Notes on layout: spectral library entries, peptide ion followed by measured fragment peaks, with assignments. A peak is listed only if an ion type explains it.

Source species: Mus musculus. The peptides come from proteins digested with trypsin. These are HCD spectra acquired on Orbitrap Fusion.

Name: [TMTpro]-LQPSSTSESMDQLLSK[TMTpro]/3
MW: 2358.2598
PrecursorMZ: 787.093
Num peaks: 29
101.071 6 imm(Q)
104.053 7 imm(M)
191.085 7 int. SM-CO
217.083 6 int. SE
219.080 7 int. SM
244.093 16 int. DQ
305.216 14 cleaved tag
334.107 6 int. SMD
375.135 6 int. MDQ
390.305 7 a1
418.301 35 b1
451.322 80 y1
518.363 5 a2
538.354 90 y2
546.359 100 b2
651.438 78 y3
730.445 23 b4
764.523 16 y4
781.423 10 prec-NH3+++
799.465 7 b5-H2O
817.479 11 b5
900.512 7 b6-H2O
918.524 23 b6
987.547 8 b7-H2O
1005.558 13 b7
1134.599 20 b8
1203.619 9 b9-H2O
1221.632 13 b9
1467.694 9 b11
P(correct): 99%

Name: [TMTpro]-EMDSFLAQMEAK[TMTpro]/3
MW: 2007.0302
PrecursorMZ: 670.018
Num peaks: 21
101.071 5 imm(Q)
102.055 7 imm(E)
104.053 11 imm(M)
120.081 71 imm(F)
185.129 6 int. LA
200.104 18 int. AQ
305.215 13 cleaved tag
434.257 11 b1
451.321 66 y1
522.360 54 y2
633.391 7 y3-H2O
651.401 31 y3
680.327 25 b3
749.349 32 b4-H2O
767.358 49 b4
782.441 24 y4
886.432 20 a5
896.416 17 b5-H2O
914.427 100 b5
1027.513 20 b6
1098.550 21 b7
P(correct): 99%

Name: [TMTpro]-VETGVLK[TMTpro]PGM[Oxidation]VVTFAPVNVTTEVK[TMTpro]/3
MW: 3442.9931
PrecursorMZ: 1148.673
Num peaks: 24
305.216 35 cleaved tag
376.287 12 a1
401.186 14 int. PGM[Oxidation]V
404.285 32 b1
451.322 100 y1
533.328 17 b2
550.389 33 y2
668.431 92 b7++
679.435 28 y3
762.470 15 y4-H2O
780.478 32 y4
790.464 35 b5
818.984 28 b10++
868.520 24 b11++
881.530 54 y5
903.547 32 b6
962.588 14 y6-H2O
1033.104 21 b14-H2O++
1042.112 21 b14++
1077.628 27 b15++
1094.640 30 y7
1290.771 31 y9
1335.850 45 b7
1609.931 16 y12
P(correct): 99%

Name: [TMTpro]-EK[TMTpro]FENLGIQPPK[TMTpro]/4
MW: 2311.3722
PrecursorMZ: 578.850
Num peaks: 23
101.071 7 imm(Q)
120.081 5 imm(F)
143.118 6 int. LG-CO
171.113 2 int. LG
274.691 26 y2++
305.215 7 cleaved tag
323.217 36 y3++
433.784 17 b2++
434.257 4 b1
451.321 34 y1
507.319 16 b3++
548.375 55 y2
571.841 27 b4++
619.857 3 b5-H2O++
627.416 3 y3-H2O
628.862 65 b5++
645.427 52 y3
685.404 21 b6++
705.404 5 b7-NH3++
713.915 100 b7++
756.459 14 y4-NH3
770.456 12 b8++
834.486 4 b9++
P(correct): 99%

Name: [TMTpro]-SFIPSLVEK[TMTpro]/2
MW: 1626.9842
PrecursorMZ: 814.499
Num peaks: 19
120.081 13 imm(F)
305.215 16 cleaved tag
392.248 22 b1
451.321 48 y1
511.321 13 a2
521.306 8 b2-H2O
539.316 54 b2
580.365 22 y2
652.401 65 b3
679.435 16 y3
792.518 5 y4
836.485 11 b5
879.550 5 y5
949.565 7 b6
958.595 5 y6-H2O
976.603 100 y6
1048.637 8 b7
1089.683 7 y7
1177.684 8 b8
P(correct): 99%